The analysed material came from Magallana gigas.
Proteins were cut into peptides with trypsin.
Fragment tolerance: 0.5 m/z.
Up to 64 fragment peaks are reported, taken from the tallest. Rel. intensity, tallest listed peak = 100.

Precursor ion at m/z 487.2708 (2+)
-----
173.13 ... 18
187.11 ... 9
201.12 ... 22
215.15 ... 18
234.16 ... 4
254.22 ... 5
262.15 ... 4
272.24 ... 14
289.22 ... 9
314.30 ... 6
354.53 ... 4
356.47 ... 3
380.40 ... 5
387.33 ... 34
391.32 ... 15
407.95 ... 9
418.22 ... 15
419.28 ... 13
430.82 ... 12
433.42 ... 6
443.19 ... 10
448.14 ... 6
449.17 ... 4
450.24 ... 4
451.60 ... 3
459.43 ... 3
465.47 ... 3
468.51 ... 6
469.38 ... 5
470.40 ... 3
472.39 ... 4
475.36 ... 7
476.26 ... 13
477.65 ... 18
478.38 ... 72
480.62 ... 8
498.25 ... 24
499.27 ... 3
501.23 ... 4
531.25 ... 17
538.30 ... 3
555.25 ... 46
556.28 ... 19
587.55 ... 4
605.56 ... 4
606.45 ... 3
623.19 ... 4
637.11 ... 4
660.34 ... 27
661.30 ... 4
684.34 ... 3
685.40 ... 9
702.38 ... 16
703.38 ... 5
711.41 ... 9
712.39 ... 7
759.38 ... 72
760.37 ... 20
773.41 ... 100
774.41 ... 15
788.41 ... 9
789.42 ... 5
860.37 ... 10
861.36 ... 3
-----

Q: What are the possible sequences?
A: TVIEIEGGR
Posterior probability: 98%
Competing matches: none

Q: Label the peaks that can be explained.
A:
| m/z | ion |
|---|---|
| 773.41 | y(7) |
| 478.38 | precursor-H2O++ |
| 387.33 | y(7)++ |
| 660.34 | y(6) |
| 201.12 | b(2) |
| 215.15 | y(2)-NH3 |
| 173.13 | a(2) |
| 531.25 | y(5) |
| 418.22 | y(4) |
| 774.41 | y(7) isotope |
| 443.19 | b(4) |
| 289.22 | y(3) |
| 685.40 | b(6) |
| 314.30 | b(3) |
| 661.30 | y(6) isotope |
| 538.30 | b(5)-H2O |